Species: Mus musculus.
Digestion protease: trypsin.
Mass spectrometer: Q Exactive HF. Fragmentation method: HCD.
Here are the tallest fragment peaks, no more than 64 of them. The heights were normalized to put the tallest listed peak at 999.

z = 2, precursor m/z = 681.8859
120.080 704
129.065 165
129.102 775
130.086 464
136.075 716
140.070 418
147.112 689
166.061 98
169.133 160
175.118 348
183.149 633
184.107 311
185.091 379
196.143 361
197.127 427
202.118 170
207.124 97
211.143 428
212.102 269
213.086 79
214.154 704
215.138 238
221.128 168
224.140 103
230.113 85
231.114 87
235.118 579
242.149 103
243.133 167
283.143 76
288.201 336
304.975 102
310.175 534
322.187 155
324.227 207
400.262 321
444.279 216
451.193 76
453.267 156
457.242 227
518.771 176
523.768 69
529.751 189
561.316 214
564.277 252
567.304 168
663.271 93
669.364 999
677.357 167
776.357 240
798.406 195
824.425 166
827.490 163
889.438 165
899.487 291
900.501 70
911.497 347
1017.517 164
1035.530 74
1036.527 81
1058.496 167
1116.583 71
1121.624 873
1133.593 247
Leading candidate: QLPILEPGDKPR [0.99]
Modifications: none | Calculated monoisotopic mass: 1361.7667 Da | Mass error: -6.9 ppm | Precursor neutral mass: 1361.757 Da | Order not fixed by the main ion series: Q1-L2, P3-I4, P7-D9, K10-P11
Interpreted peaks: y1 = 175.118, a2 = 214.154, b2-H2O = 224.140, b2 = 242.149, internal LPI = 324.227, y3 = 400.262, internal PILE = 453.267, y10²⁺ = 561.316, y6 = 669.364, y7 = 798.406, y8 = 911.497, y10 = 1121.624